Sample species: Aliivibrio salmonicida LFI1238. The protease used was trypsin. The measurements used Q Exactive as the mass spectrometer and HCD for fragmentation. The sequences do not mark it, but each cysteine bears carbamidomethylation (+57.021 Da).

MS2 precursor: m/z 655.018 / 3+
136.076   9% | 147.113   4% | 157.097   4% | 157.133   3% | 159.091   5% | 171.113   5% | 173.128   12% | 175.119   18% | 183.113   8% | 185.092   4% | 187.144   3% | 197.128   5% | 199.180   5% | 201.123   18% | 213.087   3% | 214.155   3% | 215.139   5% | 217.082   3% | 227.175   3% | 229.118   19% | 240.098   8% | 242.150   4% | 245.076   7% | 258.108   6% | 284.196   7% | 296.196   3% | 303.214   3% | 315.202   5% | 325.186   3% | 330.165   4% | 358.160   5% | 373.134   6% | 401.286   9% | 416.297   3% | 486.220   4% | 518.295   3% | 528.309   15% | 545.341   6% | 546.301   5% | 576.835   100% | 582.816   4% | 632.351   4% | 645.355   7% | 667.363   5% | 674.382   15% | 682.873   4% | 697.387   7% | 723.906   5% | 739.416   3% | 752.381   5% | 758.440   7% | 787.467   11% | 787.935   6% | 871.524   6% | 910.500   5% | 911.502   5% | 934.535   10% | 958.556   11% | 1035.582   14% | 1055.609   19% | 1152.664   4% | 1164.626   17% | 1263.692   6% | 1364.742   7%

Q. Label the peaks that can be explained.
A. 175.119 -> y1; 201.123 -> a2; 229.118 -> b2; 303.214 -> y2; 330.165 -> a3; 358.160 -> b3; 373.134 -> int DEQ; 416.297 -> y3; 486.220 -> b4; 518.295 -> y8²⁺; 528.309 -> y4-NH3; 545.341 -> y4; 582.816 -> y9²⁺; 632.351 -> y10²⁺; 674.382 -> y5; 682.873 -> y11²⁺; 739.416 -> y12²⁺; 787.467 -> y6; 934.535 -> y7; 1035.582 -> y8; 1164.626 -> y9; 1263.692 -> y10; 1364.742 -> y11

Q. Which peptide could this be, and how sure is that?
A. LDEQLTVETFIEEIKR (0.99)
Likely co-fragmented peptide: GVPPSLIEDILR/2 at m/z 654.88, with 157.097 -> b2; 401.286 -> y3; 645.355 -> y5; 758.440 -> y6; 871.524 -> y7; 958.556 -> y8; 1055.609 -> y9; 1152.664 -> y10